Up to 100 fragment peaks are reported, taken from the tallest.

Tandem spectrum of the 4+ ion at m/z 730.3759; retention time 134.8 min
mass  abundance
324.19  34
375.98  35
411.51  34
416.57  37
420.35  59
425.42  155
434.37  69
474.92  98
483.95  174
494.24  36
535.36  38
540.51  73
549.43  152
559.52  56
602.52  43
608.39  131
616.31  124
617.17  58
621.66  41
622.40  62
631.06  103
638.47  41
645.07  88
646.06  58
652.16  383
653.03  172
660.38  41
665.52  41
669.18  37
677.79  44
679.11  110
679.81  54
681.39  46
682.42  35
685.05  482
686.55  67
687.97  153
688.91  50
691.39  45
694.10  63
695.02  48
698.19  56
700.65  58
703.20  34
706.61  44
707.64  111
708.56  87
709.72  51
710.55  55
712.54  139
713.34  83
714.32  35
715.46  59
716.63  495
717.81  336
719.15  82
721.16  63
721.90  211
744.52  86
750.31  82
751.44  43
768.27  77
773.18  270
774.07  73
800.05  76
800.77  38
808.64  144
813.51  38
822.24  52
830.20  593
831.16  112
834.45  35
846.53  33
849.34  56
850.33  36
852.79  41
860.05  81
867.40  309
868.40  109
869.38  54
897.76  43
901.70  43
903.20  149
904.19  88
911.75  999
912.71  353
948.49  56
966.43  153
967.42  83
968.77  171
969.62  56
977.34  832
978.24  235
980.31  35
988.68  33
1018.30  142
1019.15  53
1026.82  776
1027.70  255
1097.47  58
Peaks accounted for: 638.47 [y6] | 716.63 [y13 2+] | 773.18 [y14 2+] | 830.20 [y15 2+] | 608.39 [y16 3+] | 977.34 [y17 2+] | 1026.82 [y18 2+] | 685.05 [y18 3+] | 324.19 [b2] | 681.39 [b6] | 768.27 [b7] | 867.40 [b8] | 966.43 [b9] | 483.95 [b9 2+] | 1097.47 [b10] | 631.06 [b11 2+] | 687.97 [b12 2+] | 744.52 [b13 2+] | 808.64 [b14 2+] | 750.31 [b7-H2O] | 549.43 [b10 2+ or y5-H2O] | 652.16 [y17 3+ or y12 2+] | 911.75 [y16 2+ or y25 3+] | 751.44 [b7-H2O 13C] | 868.40 [b8 13C] | 967.42 [b9 13C]
Leading candidate: WHGGN(deam)QSVVMYNIQWPLGIVAVHPSK
Match probability: 0.55
Also possible: WHGGNQ(deam)SVVMYNIQWPLGIVAVHPSK - 0.35
The fragments leave the site open.
Species: Homo sapiens

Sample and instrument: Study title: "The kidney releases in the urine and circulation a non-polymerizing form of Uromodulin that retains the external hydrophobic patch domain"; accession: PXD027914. Species sampled: Homo sapiens. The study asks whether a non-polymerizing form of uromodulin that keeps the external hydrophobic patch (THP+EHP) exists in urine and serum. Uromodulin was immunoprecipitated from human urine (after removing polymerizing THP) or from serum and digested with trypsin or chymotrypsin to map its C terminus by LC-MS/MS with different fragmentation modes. The proteins were cleaved with trypsin. Fragmentation: CID. Fragment tolerance: 0.5 m/z.